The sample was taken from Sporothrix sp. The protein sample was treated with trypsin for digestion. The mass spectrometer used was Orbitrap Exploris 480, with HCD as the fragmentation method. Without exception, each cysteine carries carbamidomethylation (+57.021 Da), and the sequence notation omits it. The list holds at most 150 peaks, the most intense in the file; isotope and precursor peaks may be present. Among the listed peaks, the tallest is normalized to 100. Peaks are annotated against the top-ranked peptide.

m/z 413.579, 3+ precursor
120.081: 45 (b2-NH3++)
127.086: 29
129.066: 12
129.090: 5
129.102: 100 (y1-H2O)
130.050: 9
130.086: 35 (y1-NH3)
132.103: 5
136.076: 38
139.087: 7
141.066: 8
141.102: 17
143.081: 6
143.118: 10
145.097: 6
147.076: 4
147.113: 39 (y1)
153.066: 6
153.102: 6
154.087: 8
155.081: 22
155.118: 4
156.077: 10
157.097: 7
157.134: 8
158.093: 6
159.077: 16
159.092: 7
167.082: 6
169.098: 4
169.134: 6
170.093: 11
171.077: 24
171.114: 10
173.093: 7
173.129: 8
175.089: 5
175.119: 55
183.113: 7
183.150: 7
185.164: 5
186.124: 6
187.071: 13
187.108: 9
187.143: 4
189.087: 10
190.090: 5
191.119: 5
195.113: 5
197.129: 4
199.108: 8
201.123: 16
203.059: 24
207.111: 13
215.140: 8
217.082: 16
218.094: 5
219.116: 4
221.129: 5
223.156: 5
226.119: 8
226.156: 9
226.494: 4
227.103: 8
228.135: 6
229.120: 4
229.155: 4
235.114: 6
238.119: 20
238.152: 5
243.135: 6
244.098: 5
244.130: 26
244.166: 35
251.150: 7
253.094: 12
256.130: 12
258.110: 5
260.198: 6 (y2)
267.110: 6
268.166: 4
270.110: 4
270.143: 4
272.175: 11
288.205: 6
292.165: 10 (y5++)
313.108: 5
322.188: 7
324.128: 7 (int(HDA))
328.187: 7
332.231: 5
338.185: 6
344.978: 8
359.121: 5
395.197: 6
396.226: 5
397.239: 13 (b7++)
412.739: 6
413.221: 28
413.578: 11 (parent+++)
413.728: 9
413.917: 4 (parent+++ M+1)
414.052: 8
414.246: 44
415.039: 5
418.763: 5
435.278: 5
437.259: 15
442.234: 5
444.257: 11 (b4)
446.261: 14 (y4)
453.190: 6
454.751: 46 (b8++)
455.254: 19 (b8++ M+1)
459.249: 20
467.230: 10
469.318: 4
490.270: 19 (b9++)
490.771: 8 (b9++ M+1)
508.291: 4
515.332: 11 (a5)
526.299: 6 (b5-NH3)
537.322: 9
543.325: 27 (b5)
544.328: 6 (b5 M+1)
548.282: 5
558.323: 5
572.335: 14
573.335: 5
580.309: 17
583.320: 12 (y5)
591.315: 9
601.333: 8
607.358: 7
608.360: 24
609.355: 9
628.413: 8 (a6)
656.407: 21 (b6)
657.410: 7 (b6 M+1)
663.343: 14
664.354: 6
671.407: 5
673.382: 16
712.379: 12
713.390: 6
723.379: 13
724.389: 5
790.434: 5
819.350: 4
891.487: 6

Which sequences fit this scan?
#1 VRTSVLHDALK (98%)

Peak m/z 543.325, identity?
m/z 543.325 is b5: the first 5 residues (VRTSV), charge 1+.

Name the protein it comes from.
40S ribosomal protein S22 (RPS22, A0ABP0AQF4, Sporothrix eucalyptigena), residues 2 to 12.

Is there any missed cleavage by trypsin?
Missed cleavages: 1; C-terminal to R2.

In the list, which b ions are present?
b4, b5, b6, b7, b8 and b9.